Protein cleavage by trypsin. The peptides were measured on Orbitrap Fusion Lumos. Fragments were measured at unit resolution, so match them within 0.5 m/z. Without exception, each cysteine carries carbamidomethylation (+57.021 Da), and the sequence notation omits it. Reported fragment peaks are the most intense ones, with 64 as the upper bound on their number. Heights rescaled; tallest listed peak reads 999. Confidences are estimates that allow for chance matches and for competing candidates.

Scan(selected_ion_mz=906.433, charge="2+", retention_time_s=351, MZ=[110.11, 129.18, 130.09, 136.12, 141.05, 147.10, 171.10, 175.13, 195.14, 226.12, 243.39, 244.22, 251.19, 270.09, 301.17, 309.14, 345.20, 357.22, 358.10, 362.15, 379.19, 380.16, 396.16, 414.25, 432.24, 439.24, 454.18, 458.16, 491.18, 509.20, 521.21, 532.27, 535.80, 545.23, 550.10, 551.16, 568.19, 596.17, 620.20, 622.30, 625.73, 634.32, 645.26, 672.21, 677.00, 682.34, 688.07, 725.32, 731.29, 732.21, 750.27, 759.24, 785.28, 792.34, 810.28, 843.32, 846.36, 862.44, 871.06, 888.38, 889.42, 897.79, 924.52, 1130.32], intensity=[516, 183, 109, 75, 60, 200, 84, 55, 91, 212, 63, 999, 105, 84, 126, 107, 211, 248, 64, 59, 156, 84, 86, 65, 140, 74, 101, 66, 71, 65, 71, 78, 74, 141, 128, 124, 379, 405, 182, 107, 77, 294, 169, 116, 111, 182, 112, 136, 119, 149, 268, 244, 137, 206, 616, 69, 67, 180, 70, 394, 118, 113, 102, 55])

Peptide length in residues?
16 residues long.

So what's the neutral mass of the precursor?
1810.851 Da. Working: subtract the proton mass 1.00728 from the m/z, then multiply by 2.

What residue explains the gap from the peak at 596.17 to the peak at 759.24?
Gap 163.07: tyrosine (Y), residue mass 163.06.

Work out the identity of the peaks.
110.11 is imm. H | 129.18 is y1-H2O | 136.12 is imm. Y | 141.05 is b2-H2O | 147.10 is y1 | 226.12 is y2-H2O | 244.22 is y2 | 270.09 is b3-H2O | 345.20 is y3 | 414.25 is y4-H2O | 432.24 is y4 | 545.23 is y5 | 568.19 is a6 | 596.17 is b6 | 634.32 is b11^2+ | 682.34 is y6 | 731.29 is a7 | 759.24 is b7 | 871.06 is y15^2+ | 888.38 is b8 | 889.42 is b8 iso1 | 924.52 is y8 | 1130.32 is b10

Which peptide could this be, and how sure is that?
{"ASENGHYELEHLSTPK": "99%"}